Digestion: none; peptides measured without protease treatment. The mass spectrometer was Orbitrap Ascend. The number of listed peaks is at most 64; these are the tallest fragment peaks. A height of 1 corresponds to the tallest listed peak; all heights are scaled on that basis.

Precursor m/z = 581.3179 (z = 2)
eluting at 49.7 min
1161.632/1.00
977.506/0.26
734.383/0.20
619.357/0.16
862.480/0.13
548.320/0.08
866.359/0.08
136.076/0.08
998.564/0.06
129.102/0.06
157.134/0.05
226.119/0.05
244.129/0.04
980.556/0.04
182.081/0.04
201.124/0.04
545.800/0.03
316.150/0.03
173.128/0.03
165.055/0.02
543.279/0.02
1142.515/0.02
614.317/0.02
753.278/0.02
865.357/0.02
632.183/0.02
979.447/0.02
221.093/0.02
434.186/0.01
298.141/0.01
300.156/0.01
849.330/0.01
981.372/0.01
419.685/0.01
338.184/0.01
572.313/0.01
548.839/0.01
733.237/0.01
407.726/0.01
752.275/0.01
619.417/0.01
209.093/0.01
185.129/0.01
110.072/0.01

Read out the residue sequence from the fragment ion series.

Precursor m/z 581.3179 at 2+ works out to 1160.621 Da neutral mass.

For the y series, read from the C-terminus and start from water plus a proton (19.018):
y1 182.081: +163.063 = Y
y2 338.184: +156.103 = R
y4 548.320: +210.136 = possibly L/I + P (order not shown)
y5 619.357: +71.037 = A
y6 734.383: +115.026 = D
y7 862.480: +128.097 = K
y8 977.506: +115.026 = D
Beyond the last y ion, up to the whole peptide (MH+): 184.12 = possibly A + L/I (order not shown)

Beginning at a proton (1.007), read the b ions from the N-terminus:
b2 185.129: +184.122 = possibly A + L/I (order not shown)
b3 300.156: +115.027 = D
b5 543.279: +243.123 = possibly D + K, or R + S (order not shown)
b6 614.317: +71.038 = A
b(n) 980.556: +366.239 = a gap of unknown composition
(MH+ - H2O) less the final b ion: 163.06 = Y

From these steps alone: [184.122]DKDA[210.136]RY.

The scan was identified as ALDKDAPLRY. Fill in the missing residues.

184.122 Da is AL, whose residues add up to 184.121.
210.136 Da is PL, whose residues add up to 210.137.
Peptide mass: 1160.619 Da (calculated).

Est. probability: 99%
Peak assignments: 1161.63 p, 977.51 y8, 734.38 y6, 619.36 y5, 862.48 y7, 548.32 y4, 136.08 imm(Y), 157.13 a2, 244.13 DK internal, 980.56 b9, 182.08 y1, 545.80 y9^2, 543.28 b5, 614.32 b6, 300.16 b3, 338.18 y2, 572.31 p-H2O^2, 185.13 b2